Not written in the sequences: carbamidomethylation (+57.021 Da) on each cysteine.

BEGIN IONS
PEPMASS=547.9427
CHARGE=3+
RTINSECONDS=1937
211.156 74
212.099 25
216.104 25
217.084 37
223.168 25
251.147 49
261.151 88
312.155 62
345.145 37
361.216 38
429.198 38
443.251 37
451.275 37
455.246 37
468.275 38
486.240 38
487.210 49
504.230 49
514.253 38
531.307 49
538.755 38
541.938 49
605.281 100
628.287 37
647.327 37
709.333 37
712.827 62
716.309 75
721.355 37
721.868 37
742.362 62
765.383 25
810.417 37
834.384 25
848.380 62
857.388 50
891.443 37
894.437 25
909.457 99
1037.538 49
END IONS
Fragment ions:
261.15,y2
605.28,y5
848.38,y7
721.36,y12^2
451.28,b4
909.46,b8
455.25,b8^2
1037.54,b9
486.24,y4-H2O
487.21,y4-NH3
716.31,y6-NH3
712.83,y12-NH3^2
891.44,b8-H2O
541.94,parent-H2O^3
345.15,internal DQT
Best hit: TVLHLTEDQTQDNK
Est. probability: 90%
Mods: none; Elemental formula: C68H112N20O27; Calculated monoisotopic mass: 1640.8006 Da; Mass error: +3.5 ppm; Share of listed intensity explained: 46%; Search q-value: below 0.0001; Protein: SAC domain-containing protein (LOC110496716, A0A8K9VC84); Observed mass: 1640.806 Da

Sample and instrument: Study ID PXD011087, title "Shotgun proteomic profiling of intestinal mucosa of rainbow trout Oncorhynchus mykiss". Sample organism: Oncorhynchus mykiss. Sample details: material: posterior intestinal mucosa; treatment: Yersinia ruckeri biotype 1 (CSF007-82) bath exposure; time: 3 days post exposure; extract: FASP tryptic digest. Digestion: trypsin. MS instrument: TripleTOF 5600.